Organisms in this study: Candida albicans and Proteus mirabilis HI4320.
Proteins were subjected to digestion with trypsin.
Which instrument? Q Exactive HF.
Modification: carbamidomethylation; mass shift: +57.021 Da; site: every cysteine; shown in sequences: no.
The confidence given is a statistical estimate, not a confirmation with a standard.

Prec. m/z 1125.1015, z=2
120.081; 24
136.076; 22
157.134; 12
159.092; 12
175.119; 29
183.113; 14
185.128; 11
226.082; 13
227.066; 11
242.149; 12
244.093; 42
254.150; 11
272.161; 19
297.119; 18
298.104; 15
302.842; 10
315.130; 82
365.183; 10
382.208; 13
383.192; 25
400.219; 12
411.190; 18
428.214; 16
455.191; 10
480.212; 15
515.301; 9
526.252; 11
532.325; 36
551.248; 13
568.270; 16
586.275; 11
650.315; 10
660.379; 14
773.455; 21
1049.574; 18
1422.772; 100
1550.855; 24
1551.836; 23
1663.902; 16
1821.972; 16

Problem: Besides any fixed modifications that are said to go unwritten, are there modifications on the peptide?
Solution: No modification to report.

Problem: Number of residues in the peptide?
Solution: 19 residues long.

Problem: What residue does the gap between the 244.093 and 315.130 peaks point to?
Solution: gap=71.037; residue=alanine (A); residue mass=71.037

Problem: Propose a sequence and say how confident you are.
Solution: QDAISALQPLYFELQPFLR [secure]

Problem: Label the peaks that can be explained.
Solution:
175.12 y1
532.33 y4
660.38 y5
773.46 y6
1049.57 y8
1422.77 y11
1550.86 y12
1663.90 y13
1821.97 y15
244.09 b2
315.13 b3
428.21 b4
586.28 b6
515.30 y4-NH3
226.08 b2-H2O
227.07 b2-NH3
297.12 b3-H2O
298.10 b3-NH3
411.19 b4-NH3
568.27 b6-H2O
400.22 a4
157.13 internal AI-CO
185.13 internal AI
242.15 internal LQ
254.15 internal AIS-H2O
272.16 internal AIS
650.32 internal PLYFE
120.08 imm. F
136.08 imm. Y

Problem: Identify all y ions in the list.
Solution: y1, y4, y5, y6, y8, y11, y12, y13 and y15.

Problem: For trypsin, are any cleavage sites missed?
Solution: No.

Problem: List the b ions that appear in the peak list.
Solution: b2, b3, b4 and b6.

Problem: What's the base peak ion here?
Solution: You are looking at y11 at m/z 1422.772, which corresponds to the last 11 residues (PLYFELQPFLR), charge 1+.